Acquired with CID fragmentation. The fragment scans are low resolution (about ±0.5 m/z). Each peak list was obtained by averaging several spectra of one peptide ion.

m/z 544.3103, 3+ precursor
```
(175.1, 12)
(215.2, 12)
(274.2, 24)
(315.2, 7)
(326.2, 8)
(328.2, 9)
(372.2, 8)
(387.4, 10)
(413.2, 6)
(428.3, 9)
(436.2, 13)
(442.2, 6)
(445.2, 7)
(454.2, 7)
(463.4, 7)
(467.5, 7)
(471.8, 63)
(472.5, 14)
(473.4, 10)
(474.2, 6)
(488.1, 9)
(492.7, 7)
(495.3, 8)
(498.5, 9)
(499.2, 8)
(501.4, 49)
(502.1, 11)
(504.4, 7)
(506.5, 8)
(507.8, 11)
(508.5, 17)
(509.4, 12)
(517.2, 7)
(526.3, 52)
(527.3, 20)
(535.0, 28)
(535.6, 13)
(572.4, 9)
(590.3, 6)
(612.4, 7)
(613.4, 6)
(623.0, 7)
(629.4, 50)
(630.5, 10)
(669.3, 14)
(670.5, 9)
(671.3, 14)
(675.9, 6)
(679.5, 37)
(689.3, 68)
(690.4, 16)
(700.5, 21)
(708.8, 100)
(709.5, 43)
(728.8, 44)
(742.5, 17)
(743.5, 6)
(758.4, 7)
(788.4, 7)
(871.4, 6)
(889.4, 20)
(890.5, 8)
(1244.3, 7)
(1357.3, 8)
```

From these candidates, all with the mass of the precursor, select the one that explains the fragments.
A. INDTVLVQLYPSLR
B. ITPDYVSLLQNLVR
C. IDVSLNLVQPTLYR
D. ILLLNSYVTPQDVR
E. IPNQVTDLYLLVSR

The answer is ITPDYVSLLQNLVR, option B.

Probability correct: 99%
Fragment assignments: y1 (175.1); b2 (215.2); y2 (274.2); y5++ (315.2); y6++ (372.2); y3 (387.4); y7++ (428.3); b8-H2O++ (436.2); b8++ (445.2); y8++ (471.8); b9-H2O++ (492.7); y4 (501.4); b9++ (502.1); b5 (590.3); y5-NH3 (612.4); b11++ (623.0); y5 (629.4); y5 M+1 (630.5); b6-H2O (671.3); b12++ (679.5); b6 (689.3); b6 M+1 (690.4); y12++ (708.8); b13++ (728.8); y6 (742.5); y6 M+1 (743.5); b7-H2O (758.4); b8-H2O (871.4); b8 (889.4); b8 M+1 (890.5)